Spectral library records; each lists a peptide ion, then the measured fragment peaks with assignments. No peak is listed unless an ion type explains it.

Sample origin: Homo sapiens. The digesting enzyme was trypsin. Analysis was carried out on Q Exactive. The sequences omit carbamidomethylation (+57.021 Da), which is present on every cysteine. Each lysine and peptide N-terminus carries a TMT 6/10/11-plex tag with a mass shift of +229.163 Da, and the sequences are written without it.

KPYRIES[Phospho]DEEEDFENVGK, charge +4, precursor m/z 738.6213
120.080, 54% (F immonium)
230.170, 39% (cleaved tag)
294.217, 5% (b1^2)
376.274, 20% (y1)
433.296, 100% (y2)
502.325, 6% (b4^2)
532.364, 19% (y3)
559.431, 4% (a1)
587.426, 14% (b1)
623.389, 8% (b6^2)
629.381, 6% (y4-17)
646.407, 15% (y4)
657.897, 5% (b7-98^2)
715.412, 23% (b8-98^2)
758.423, 6% (y5-17)
775.448, 4% (y5)
779.933, 6% (b9-98^2)
844.453, 9% (b10-98^2)
908.975, 7% (b11-98^2)
966.488, 33% (b12-98^2)
Confidence: high

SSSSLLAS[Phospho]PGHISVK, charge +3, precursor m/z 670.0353
110.071, 95% (H immonium)
195.088, 8% (internal GH)
223.155, 14% (internal HI-28)
230.170, 76% (cleaved tag)
251.150, 8% (internal HI)
292.140, 16% (internal PGH)
317.202, 9% (b1)
376.275, 58% (y1)
404.234, 7% (b2)
475.344, 20% (y2)
491.265, 9% (b3)
560.288, 23% (b4-18)
562.376, 100% (y3)
578.298, 25% (b4)
618.333, 8% (b11-98^2)
663.387, 13% (a5)
673.371, 31% (b5-18)
675.460, 48% (y4)
691.382, 39% (b5)
786.454, 9% (b6-18)
804.465, 29% (b6)
944.524, 13% (b8-98)
1098.601, 8% (b10-98)
Confidence: high

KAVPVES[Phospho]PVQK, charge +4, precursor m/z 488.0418
230.170, 33% (cleaved tag)
244.157, 3% (y2-17^2)
294.217, 3% (b1^2)
329.735, 24% (b2^2)
376.275, 35% (y1)
379.270, 100% (b3^2)
427.796, 14% (b4^2)
477.330, 45% (b5^2)
486.322, 4% (y2-18)
504.333, 39% (y2)
576.362, 8% (b7-98^2)
587.428, 2% (b1)
603.403, 8% (y3)
658.464, 6% (b2)
729.539, 2% (a3)
757.532, 9% (b3)
Confidence: high